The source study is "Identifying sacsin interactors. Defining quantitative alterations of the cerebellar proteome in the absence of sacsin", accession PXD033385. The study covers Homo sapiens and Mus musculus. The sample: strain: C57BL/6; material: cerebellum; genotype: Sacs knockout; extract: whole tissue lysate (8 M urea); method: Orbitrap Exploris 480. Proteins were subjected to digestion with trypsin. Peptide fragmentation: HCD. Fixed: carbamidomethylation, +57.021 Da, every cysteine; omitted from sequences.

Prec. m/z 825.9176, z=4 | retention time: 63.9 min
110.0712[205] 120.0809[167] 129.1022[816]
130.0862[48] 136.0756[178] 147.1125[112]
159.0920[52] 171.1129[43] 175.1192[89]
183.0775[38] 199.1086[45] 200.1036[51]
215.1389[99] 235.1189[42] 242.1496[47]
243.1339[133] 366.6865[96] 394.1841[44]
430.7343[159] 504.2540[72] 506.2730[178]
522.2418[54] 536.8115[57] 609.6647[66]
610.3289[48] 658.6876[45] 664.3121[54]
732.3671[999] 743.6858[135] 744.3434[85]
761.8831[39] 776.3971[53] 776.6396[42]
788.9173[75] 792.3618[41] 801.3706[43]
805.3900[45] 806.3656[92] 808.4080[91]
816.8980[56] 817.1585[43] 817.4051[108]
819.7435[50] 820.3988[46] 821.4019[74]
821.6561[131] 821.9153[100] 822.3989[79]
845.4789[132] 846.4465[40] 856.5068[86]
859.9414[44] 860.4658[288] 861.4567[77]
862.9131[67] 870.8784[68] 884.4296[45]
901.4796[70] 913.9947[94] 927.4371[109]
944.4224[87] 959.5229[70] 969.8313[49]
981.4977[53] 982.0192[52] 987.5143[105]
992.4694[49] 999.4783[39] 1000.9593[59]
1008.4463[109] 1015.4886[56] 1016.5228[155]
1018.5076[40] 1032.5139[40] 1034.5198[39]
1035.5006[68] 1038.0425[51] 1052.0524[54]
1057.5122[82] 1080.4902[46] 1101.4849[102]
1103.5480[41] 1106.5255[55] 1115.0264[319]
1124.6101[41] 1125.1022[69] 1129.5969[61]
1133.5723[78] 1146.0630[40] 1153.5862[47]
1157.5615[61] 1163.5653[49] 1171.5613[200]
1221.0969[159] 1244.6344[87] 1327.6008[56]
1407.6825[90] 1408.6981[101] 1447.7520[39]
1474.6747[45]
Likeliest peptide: AQGHGAKGDNVYEFHLEFLDLVKPEPAYR
Probability: 0.99
Mods: none; Mass error: +1.5 ppm; Bonds covered: 21 of 28; Protein match: Very-long-chain (3R)-3-hydroxyacyl-CoA dehydratase 3 (Hacd3, Q8K2C9); Position in protein: 44-72; Organism: Mus musculus; Precursor neutral mass: 3299.641 Da; Order not fixed by the main ion series: A1-Q2, G5-A6, G8-D9, N10-V11, P24-E25, P26-Y28
Interpreted peaks: y1 at 175.1192 | y4 at 506.2730 | y6 at 732.3671 | y6++ at 366.6865 | y7 at 860.4658 | y7++ at 430.7343 | y8 at 959.5229 | y9++ at 536.8115 | y13++ at 788.9173 | y14++ at 845.4789 | y15++ at 913.9947 | y15+++ at 609.6647 | y16++ at 987.5143 | y16+++ at 658.6876 | y17++ at 1052.0524 | y18++ at 1133.5723 | y22+++ at 884.4296 | y25+++ at 969.8313 | y26++++ at 761.8831 | y27+++ at 1034.5198 | b2 at 200.1036 | b4 at 394.1841 | b6 at 522.2418 | b9 at 822.3989 | b11 at 1035.5006 | b13 at 1327.6008 | b13++ at 664.3121 | b14 at 1474.6747 | b15++ at 806.3656 | b16++ at 862.9131 | b17++ at 927.4371 | b18++ at 1000.9593 | b19++ at 1057.5122 | b20++ at 1115.0264 | b20+++ at 743.6858 | b21++ at 1171.5613 | b22++ at 1221.0969 | b2-NH3 at 183.0775 | b18-NH3++ at 992.4694 | b20-NH3++ at 1106.5255 | precursor-H2O++++ at 821.4019 | precursor-NH3++++ at 821.6561 | LE-CO internal at 215.1389 | LE internal at 243.1339 | H immonium at 110.0712 | F immonium at 120.0809 | Y immonium at 136.0756